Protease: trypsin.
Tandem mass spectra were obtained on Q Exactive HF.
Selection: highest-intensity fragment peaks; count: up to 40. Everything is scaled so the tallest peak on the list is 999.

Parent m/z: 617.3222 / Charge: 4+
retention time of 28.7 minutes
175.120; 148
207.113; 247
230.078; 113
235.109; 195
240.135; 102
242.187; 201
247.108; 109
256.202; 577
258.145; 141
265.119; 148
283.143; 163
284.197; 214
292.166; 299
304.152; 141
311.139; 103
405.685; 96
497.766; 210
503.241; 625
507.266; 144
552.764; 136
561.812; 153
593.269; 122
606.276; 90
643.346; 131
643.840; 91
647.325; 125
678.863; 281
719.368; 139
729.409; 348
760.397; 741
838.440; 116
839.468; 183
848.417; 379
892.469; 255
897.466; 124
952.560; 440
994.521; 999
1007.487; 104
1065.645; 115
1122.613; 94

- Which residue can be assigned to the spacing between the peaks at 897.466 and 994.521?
  Measured gap 97.055 versus residue mass 97.053: a match to proline (P).

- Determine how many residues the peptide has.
  It has 20 residues.

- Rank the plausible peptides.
  LKEYEQGVYAYKPHIEELEK
Est. probability: 99%
Also possible: none in contention

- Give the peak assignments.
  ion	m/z
YA-CO internal	207.113
YA internal	235.109
b(2)	242.187
y(2)-H2O	258.145
YK internal	292.166
y(8)²⁺	497.766
y(12)³⁺	507.266
y(9)²⁺	561.812
y(10)²⁺	643.346
y(5)	647.325
y(11)²⁺	678.863
y(14)²⁺	838.440
b(7)	848.417
y(7)	897.466
y(8)	994.521
y(9)	1122.613

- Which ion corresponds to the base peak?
  Ion: y(8). m/z: 994.521. Corresponds to the last 8 residues (PHIEELEK), charge 1+.

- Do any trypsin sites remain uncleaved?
  1, C-terminal to K2.

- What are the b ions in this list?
  b2 and b7.

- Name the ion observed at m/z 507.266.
  You are looking at y(12)³⁺ at m/z 507.266, which corresponds to the last 12 residues (YAYKPHIEELEK), charge 3+.